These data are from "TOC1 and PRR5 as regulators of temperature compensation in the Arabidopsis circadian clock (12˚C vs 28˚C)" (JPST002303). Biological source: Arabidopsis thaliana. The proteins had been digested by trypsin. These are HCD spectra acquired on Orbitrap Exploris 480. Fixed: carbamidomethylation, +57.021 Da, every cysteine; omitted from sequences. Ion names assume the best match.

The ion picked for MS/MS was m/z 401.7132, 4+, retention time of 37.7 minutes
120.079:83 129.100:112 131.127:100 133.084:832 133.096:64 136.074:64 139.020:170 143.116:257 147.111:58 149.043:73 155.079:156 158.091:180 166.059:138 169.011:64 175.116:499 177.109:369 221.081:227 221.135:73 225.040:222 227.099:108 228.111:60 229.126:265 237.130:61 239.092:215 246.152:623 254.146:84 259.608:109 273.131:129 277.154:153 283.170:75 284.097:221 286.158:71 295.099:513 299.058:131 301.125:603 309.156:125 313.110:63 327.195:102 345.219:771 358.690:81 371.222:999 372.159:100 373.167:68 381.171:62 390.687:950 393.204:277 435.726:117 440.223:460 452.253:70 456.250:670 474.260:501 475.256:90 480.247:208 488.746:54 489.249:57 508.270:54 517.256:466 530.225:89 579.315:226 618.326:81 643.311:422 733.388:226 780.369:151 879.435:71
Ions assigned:
175.116: y1
246.152: y2
345.219: y3
474.260: y4
286.158: y5++
301.125: b2
372.159: b3
530.225: b5
643.311: b6
780.369: b7
390.687: b7++
879.435: b8
440.223: b8++
488.746: b9++
517.256: b10++
158.091: y1-NH3
229.126: y2-NH3
456.250: y4-H2O
277.154: y5-H2O++
273.131: a2
155.079: internal PG
227.099: internal PE
237.130: internal HV
254.146: internal VPG
381.171: internal PGPE
136.074: imm(Y)
489.249: b9++ 13C
Proposed peptides:
* YHASAIHVPGPEVAR | confident, 99%
PTMs: none | Formula: C72H110N22O20 | Monoisotopic mass: 1602.8267 Da | Backbone bonds with an ion: 12 of 14 | Measured neutral mass: 1602.824 Da